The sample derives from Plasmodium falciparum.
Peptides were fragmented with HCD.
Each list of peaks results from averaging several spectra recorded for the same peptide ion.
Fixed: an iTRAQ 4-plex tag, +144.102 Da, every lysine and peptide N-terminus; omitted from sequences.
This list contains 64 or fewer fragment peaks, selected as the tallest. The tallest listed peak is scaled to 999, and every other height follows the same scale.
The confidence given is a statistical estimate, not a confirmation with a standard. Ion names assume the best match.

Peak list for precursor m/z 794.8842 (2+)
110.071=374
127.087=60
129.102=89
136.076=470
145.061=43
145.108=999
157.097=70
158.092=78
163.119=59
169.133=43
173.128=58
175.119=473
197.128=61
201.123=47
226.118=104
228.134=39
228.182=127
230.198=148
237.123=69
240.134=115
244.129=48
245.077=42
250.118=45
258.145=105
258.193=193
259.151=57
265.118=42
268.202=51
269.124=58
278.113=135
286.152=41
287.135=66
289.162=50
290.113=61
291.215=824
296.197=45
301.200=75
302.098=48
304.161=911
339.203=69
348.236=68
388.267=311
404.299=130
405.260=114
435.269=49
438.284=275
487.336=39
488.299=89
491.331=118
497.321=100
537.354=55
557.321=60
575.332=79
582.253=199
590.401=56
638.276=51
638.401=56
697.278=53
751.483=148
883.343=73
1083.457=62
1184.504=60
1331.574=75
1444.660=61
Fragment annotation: cleaved tag = 145.108; y2 = 304.161; y1 = 175.119; Y immonium = 136.076; y4 = 582.253; b1 = 258.193; a1 = 230.198; int. SIG-H2O = 240.134; b2 = 405.260; int. SIG = 258.145; b3-H2O = 488.299; b4-H2O = 575.332; y1-NH3 = 158.092; y11 = 1331.574; y7 = 883.343; y2-NH3 = 287.135; y9 = 1083.457; y10 = 1184.504; y5 = 697.278; int. GED = 302.098; y2-H2O = 286.152
Top hit: IFTSIGEDYDER
Conf.: confident
Modifications: only the fixed ones | Molecular formula: C67[13C]3H105N16[15N]O25 | Monoisotopic mass: 1587.7539 Da | Matched intensity: 50%